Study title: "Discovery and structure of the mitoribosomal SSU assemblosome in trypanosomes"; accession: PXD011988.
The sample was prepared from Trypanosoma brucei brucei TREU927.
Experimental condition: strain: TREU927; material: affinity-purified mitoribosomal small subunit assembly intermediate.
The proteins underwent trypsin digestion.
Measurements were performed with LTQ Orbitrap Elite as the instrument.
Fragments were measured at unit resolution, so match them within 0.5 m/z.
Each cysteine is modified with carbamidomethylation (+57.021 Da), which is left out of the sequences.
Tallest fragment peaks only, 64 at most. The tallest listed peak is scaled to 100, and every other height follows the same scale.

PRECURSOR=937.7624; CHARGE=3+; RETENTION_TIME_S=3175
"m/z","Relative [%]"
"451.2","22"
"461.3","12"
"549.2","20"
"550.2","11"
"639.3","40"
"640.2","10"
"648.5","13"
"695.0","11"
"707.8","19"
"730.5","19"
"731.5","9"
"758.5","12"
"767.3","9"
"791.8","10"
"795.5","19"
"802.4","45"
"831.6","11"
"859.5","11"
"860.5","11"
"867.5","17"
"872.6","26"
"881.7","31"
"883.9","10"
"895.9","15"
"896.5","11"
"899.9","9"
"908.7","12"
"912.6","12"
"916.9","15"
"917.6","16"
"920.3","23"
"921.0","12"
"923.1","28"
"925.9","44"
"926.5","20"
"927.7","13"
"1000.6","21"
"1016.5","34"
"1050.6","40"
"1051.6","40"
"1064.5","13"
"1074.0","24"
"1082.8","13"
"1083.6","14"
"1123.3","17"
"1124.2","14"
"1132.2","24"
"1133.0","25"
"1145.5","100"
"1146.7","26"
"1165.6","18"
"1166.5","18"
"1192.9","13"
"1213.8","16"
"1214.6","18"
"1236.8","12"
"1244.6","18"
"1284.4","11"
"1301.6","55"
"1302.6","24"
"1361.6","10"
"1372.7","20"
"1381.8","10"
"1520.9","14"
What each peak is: 549.2 = y5 | 648.5 = y6 +V | 795.5 = y7 +F | 1050.6 = y10 +PSA | 1165.6 = y11 +D | 1244.6 = y23^2 | 867.5 = b8 | 767.3 = b14^2 | 881.7 = b16^2 +ND | 1082.8 = b20^2 | 1132.2 = b21^2 +V | 872.6 = b16-H2O^2 | 921.0 = b17-H2O^2 | 1123.3 = b21-H2O^2 | 639.3 = a6
Assignment: HEGETLEANTMFATNDPSAFVSDTVK - highly likely, 90%
PTMs: none | Formula: C120H183N31O45S | Precursor error: -1.8 ppm | Matched intensity: 25% | Backbone bonds with an ion: 8 of 25 | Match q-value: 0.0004 | Stretches of unproven order: H1-G3, E4-A8, N9-T14, P17-A19, S22-K26